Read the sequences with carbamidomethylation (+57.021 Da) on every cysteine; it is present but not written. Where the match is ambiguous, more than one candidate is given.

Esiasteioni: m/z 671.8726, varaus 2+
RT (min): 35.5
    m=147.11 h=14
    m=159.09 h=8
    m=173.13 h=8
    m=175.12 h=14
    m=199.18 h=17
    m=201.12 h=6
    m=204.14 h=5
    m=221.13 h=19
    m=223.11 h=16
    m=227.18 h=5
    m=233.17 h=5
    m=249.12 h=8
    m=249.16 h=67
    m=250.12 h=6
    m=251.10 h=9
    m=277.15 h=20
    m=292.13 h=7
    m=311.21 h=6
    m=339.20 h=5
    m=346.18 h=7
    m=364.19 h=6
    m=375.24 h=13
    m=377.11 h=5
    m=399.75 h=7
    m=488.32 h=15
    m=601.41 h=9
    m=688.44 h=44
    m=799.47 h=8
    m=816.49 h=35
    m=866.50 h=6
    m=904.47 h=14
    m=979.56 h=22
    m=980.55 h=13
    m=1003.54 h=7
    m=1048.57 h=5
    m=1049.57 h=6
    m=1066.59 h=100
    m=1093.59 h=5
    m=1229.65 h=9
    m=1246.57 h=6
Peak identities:
- y1 +R, 175.12
- y3 +SL, 375.24
- y4 +L, 488.32
- y5 +I, 601.41
- y6 +S, 688.44
- y7 +Q, 816.49
- y8 +Y, 979.56
- y9 +S, 1066.59
- y10 +Y, 1229.65
- b2 +LY, 277.15
- b3 +S, 364.19
- y7-NH3, 799.47
- y7-H2O++, 399.75
- y9-NH3, 1049.57
- b3-H2O, 346.18
- a2, 249.16
- internal-SI-CO, 173.13
- internal-IL-CO, 199.18
- internal-SI, 201.12
- internal-YS-CO, 223.11
- internal-IL, 227.18
- internal-YS, 251.10
- internal-YQ, 292.13
Interpretation: LYSYQSILSLR (0.99)
Modified residues: none | Calculated monoisotopic mass: 1341.7293 Da | Explained intensity: 77% | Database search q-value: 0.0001 | Order not fixed by the main ion series: S9-L10

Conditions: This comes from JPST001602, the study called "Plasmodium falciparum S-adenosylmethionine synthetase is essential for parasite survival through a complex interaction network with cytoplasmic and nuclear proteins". Experimental condition: organism: Plasmodium falciparum; strain: NF54; extract: streptavidin pull-down of biotinylated proteins; method: nanoLC-MS/MS Orbitrap Exploris 480 DDA positive mode. Proteins were digested with trypsin. The fragments were produced by HCD.